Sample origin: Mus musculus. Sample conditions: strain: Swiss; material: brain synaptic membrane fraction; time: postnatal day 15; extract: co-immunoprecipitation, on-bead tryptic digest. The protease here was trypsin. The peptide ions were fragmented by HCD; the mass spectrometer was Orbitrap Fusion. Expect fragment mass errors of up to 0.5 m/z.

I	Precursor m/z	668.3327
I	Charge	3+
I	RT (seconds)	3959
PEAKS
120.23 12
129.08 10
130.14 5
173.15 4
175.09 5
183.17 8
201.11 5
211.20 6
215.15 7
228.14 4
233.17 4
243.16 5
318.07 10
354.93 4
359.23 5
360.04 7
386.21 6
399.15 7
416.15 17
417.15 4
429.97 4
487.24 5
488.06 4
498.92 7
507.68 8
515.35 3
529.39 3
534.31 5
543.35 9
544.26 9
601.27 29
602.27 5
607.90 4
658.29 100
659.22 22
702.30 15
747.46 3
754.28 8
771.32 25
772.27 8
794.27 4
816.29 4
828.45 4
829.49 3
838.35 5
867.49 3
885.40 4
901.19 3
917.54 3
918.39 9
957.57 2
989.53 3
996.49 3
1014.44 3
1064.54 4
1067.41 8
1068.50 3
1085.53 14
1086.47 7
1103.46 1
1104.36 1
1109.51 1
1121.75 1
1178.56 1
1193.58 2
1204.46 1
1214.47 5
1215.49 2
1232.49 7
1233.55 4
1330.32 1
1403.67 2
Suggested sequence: EQKAADELEAFLGGGAPGSR
Reliability: 0.99
Modified residues: none
Explained intensity: 63%
Bonds covered: 10 of 19
Protein: Rab-like protein 6 (Rabl6, Q5U3K5)
Taxon: Mus musculus
Precursor neutral mass: 2001.976 Da
Fragment ions:
y1 175.09
y4-NH3 399.15
y4 416.15
y4 isotope 417.15
y5 487.24
b9 2+ 507.68
b10 2+ 543.35
y6 544.26
y7 601.27
y7 isotope 602.27
y8 658.29
y8 isotope 659.22
b13 2+ 702.30
b7-H2O or y9-NH3 754.28
y9 771.32
b16 2+ 794.27
b8 885.40
y10 918.39
y11 989.53
b9-H2O 996.49
b9 1014.44
b10-H2O 1067.41
b10-H2O isotope 1068.50
b10 1085.53
b10 isotope 1086.47
b11 1232.49
b11 isotope 1233.55